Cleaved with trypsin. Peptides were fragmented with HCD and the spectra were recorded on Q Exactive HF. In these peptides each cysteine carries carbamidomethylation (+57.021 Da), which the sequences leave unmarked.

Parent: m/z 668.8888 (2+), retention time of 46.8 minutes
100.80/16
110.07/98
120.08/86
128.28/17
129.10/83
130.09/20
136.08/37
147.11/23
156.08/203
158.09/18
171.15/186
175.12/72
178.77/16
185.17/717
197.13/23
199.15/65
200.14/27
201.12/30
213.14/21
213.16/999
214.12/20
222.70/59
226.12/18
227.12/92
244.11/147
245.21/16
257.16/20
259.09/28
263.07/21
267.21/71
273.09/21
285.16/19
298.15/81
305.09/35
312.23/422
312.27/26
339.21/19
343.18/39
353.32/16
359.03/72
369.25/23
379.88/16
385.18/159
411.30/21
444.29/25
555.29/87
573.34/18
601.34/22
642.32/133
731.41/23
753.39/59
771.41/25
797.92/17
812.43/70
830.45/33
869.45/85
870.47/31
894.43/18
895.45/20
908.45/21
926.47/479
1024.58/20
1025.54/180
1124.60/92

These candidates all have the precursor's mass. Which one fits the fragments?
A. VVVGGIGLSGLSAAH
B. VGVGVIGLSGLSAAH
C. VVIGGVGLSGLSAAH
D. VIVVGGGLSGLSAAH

VIVVGGGLSGLSAAH, listed as D. Counting the matched b and y ions gives 8 for A, 8 for B, 11 for C and 14 for D.

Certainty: firm
Assigned peaks: H immonium 110.07; y1 156.08; internal VV-28 171.15; a2 185.17; internal VV 199.15; internal LS 201.12; b2 213.16; internal VGG 214.12; y2 227.12; internal GGGL 285.16; y3 298.15; b3 312.23; internal IVVG 369.25; y4 385.18; b4 411.30; y6 555.29; y7 642.32; y9 812.43; y10 869.45; y11-18 908.45; y11 926.47; y12 1025.54; y13 1124.60